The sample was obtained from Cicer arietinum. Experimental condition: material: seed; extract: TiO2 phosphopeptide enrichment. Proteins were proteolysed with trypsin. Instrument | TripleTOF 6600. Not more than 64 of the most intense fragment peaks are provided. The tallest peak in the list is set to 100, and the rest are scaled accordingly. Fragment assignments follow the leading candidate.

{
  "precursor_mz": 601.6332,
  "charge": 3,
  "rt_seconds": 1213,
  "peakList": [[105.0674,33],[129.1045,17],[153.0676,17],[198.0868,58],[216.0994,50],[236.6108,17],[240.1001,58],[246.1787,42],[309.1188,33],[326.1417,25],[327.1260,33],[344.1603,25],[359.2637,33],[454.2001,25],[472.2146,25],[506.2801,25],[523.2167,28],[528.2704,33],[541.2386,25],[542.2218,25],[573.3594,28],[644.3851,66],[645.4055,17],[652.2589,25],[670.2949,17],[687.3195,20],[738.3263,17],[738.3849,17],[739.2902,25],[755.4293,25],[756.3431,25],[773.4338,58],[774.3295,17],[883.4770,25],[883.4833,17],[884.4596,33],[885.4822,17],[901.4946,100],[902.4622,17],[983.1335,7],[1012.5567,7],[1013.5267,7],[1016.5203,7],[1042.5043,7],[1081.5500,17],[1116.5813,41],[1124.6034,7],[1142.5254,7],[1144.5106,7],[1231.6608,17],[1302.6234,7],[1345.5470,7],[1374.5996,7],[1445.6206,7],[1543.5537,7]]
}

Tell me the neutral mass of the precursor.
In daltons, 1801.878, from (m/z − 1.00728) × 3.

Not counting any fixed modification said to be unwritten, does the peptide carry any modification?
No modification to report.

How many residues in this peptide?
Its length is 16 residues.

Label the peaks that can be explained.
240.1001 b2-NH3, 246.1787 y2, 326.1417 b3-H2O, 327.1260 b3-NH3, 344.1603 b3, 359.2637 y3, 454.2001 b4-H2O, 472.2146 b4, 506.2801 y9-H2O^2, 541.2386 b5-H2O, 542.2218 b5-NH3, 573.3594 y5, 644.3851 y6, 755.4293 y7-H2O, 773.4338 y7, 774.3295 b7, 883.4833 y8-H2O, 884.4596 y8-NH3, 901.4946 y8, 1116.5813 y10, 1345.5470 b12

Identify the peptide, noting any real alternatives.
QQSQSQSQQEADVIVK (prob. 0.99)

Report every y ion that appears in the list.
y2, y3, y5, y6, y7, y8 and y10.

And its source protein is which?
Provicilin (LOC101515194, Q304D4), residues 205 to 220.

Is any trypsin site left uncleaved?
No missed sites.

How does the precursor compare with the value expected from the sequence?
By calculation the m/z is 601.6341, which means an error of -1.6 ppm.